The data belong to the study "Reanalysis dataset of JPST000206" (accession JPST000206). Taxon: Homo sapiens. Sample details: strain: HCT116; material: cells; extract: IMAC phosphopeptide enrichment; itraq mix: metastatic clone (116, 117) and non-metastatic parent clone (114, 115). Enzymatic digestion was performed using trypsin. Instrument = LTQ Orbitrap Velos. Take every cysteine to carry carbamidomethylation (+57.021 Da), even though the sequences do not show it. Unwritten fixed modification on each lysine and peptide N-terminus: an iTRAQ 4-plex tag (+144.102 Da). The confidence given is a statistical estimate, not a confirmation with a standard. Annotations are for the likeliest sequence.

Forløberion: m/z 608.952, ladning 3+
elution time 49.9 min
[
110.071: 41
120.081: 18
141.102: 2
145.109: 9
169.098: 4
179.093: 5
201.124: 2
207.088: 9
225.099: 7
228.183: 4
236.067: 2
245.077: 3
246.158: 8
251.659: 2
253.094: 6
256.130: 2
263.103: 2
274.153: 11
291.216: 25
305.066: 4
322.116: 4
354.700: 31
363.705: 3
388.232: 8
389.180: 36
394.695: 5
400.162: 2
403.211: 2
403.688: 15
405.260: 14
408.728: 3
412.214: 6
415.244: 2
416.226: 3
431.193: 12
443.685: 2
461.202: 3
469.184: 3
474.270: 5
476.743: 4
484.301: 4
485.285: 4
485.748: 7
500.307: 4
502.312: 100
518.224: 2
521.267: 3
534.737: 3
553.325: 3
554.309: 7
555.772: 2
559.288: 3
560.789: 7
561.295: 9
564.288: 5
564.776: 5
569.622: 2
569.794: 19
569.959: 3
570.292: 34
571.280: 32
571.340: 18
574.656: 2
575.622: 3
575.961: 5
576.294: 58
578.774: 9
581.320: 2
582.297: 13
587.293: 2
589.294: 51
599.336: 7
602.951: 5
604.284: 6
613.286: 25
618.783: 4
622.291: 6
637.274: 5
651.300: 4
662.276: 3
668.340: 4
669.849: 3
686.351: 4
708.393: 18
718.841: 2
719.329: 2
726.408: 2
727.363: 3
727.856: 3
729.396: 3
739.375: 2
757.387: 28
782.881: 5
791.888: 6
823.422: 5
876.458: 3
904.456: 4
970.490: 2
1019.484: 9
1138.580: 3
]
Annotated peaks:
- y1 +K, 291.216
- y2 +N, 405.260
- y3 +P, 502.312
- y3^2, 251.659
- y5^2 +HS[+79.9663], 403.688
- y6^2 +D, 461.202
- y7^2 +F, 534.737
- y9^2 +PA, 618.783
- y11^2 +LS, 718.841
- b1 +E, 274.153
- b2 +D, 389.180
- b4 +LS, 589.294
- b5 +P, 686.351
- b6 +A, 757.387
- b7 +F, 904.456
- b8 +D, 1019.484
- b9^2 +H, 578.774
- b10^2 +S[+79.9663], 662.276
- y2-NH3, 388.232
- y3-H2O, 484.301
- y3-NH3, 485.285
- y4-H2O, 651.300
- y5-H3PO4, 708.393
- y5-H3PO4^2, 354.700
- y6-H3PO4, 823.422
- y6-H3PO4^2, 412.214
- y7-H3PO4, 970.490
- y7-H3PO4^2, 485.748
- y8-H3PO4^2, 521.267
- y9-H3PO4, 1138.580
- y9-H3PO4^2, 569.794
- y11-H3PO4^2, 669.849
- y12-H3PO4^2, 727.363
- b5-H2O, 668.340
- b6-H2O, 739.375
- b10-H3PO4^2, 613.286
- a1, 246.158
- a3, 474.270
- a4, 561.295
- a6, 729.396
- a7, 876.458
- parent-H3PO4^3, 576.294
- parent-H2O^3, 602.951
- PA-CO internal, 141.102
- PA internal, 169.098
- LS internal, 201.124
- DH-CO internal, 225.099
- DH internal, 253.094
- SPA internal, 256.130
- FD internal, 263.103
- HS[+79.9663] internal, 305.066
- FDH internal, 400.162
- PAFD internal, 431.193
- immonium H, 110.071
- immonium F, 120.081
- tag ion, 145.109
- y12-H3PO4^2+i, 727.856
Call: EDLSPAFDHS[+79.9663]PNK, high, 99%
Chemical formula: C71[13C]6H118N19[15N]2O28P; Calculated mass: 1823.8335 Da; Backbone bonds with an ion: 11 of 12; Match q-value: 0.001; Organism: Homo sapiens; Precursor neutral mass: 1823.834 Da